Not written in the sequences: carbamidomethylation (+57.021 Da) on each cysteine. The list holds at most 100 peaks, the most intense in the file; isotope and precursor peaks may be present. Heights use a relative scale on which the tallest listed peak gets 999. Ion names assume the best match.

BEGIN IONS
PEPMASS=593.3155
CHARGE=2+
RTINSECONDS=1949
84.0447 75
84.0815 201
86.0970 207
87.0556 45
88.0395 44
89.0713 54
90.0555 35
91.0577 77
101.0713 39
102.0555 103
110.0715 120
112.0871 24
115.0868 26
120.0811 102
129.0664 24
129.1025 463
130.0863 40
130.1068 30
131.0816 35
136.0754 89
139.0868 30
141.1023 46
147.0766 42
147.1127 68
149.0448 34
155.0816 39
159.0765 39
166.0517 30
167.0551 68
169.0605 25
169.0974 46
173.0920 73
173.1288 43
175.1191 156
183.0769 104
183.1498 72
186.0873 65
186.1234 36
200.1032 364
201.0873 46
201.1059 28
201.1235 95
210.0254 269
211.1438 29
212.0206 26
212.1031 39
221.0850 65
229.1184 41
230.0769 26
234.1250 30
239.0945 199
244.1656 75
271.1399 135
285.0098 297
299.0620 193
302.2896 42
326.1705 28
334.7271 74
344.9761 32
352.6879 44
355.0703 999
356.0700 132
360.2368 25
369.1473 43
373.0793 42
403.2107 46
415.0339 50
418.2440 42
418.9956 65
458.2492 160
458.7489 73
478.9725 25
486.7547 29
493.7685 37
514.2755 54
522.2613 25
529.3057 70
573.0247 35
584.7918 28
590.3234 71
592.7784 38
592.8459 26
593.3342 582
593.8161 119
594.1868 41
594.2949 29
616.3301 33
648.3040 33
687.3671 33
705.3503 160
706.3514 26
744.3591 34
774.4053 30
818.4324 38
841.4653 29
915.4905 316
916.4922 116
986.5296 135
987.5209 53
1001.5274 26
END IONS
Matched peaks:
mz,ion
175.12,y1 +R
418.24,y4 +TAA
590.32,y6 +TA
705.35,y7 +D
818.43,y8 +I
915.49,y9 +P
458.25,y9 2+
986.53,y10 +A
493.77,y10 2+
200.10,b2 +AQ
271.14,b3 +A
183.08,b2-NH3
326.17,int PID
84.04,imm Q-NH3
86.10,imm L/I
88.04,imm D
101.07,imm Q
112.09,imm R-NH3
201.11,b2 isotope
458.75,y9 2+ isotope
706.35,y7 isotope
916.49,y9 isotope
Candidate: AQAPIDTATAAR - almost certain
Modified residues: none
Elemental formula: C49H84N16O18
Monoisotopic mass: 1184.6149 Da
Matched intensity: 27%
Bond coverage: 7 of 11
Source protein: Oxidoreductase (Esi_0020_0018, D8LHS3)
Position in protein: 551-562
Protein's organism: Ectocarpus siliculosus
Measured neutral mass: 1184.616 Da
Order taken from the database: A1-Q2, T7-A8, T9-A11

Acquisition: The sample material stems from Ectocarpus siliculosus. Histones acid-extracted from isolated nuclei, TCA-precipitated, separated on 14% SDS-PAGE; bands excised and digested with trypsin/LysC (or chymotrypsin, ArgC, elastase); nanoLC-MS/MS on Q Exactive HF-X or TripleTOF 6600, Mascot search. Experimental condition: strain: Ec32; material: histones from isolated nuclei; extract: acid-extracted histones, SDS-PAGE gel band, protease digest. Proteins were subjected to digestion with trypsin. Recorded with HCD fragmentation (instrument: Q Exactive HF-X).